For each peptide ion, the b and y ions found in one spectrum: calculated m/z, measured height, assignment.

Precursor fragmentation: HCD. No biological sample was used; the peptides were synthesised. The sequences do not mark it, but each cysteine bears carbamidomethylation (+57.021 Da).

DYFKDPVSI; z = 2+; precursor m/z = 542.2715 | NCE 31
(132.102 501) y1
(219.134 1000) y2
(279.098 257) b2
(415.255 144) y4
(426.166 64) b3
(530.282 55) y5
(554.261 74) b4
(658.377 120) y6
(669.288 549) b5
(766.341 197) b6
(805.445 271) y7
(865.409 248) b7
(952.441 81) b8

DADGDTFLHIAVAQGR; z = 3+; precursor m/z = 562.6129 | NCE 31
(175.119 42) y1
(187.071 663) b2
(232.140 43) y2
(302.098 121) b3
(359.120 29) b4
(360.199 63) y3
(426.246 343) y8++
(431.236 228) y4
(474.147 16) b5
(482.788 114) y9++
(530.305 231) y5
(556.322 136) y10++
(601.342 770) y6
(606.846 355) y11++
(664.359 139) y12++
(692.870 632) y13++
(714.426 524) y7
(750.384 1000) y14++
(785.902 16) y15++
(851.485 567) y8
(964.569 180) y9
(1111.637 43) y10
(1212.685 9) y11

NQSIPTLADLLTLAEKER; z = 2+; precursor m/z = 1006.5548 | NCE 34
(175.119 92) y1
(243.109 391) b2
(330.141 157) b3
(432.257 60) y3
(785.446 118) y14++
(846.468 95) y7
(959.552 67) y8
(1072.636 164) y9
(1187.663 92) y10
(1258.700 157) y11
(1371.784 57) y12
(1472.832 58) y13
(1569.885 1000) y14
(1770.001 57) y16

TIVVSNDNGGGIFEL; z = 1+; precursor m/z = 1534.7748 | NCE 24
(314.207 47) b3
(692.361 63) y7
(729.378 104) b7
(806.404 235) y8
(843.421 187) b8
(900.442 221) b9
(921.431 125) y9
(957.464 185) b10
(1014.485 299) b11
(1035.474 321) y10
(1122.506 727) y11
(1127.569 1000) b12
(1221.575 319) y12
(1274.638 517) b13
(1320.643 285) y13
(1403.680 715) b14

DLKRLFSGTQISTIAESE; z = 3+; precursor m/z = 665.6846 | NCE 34
(148.060 822) y1
(229.118 151) b2
(235.092 1000) y2
(364.135 61) y3
(435.172 25) y4
(509.788 19) b9++
(513.314 23) b4
(573.817 361) b10++
(626.398 40) b5
(630.359 264) b11++
(673.875 111) b12++
(724.399 207) b13++
(773.467 52) b6
(780.941 51) b14++
(816.459 52) b15++
(860.499 34) b7
(880.981 29) b16++
(940.510 46) y17++
(1018.568 47) b9
(1146.627 103) b10
(1259.711 46) b11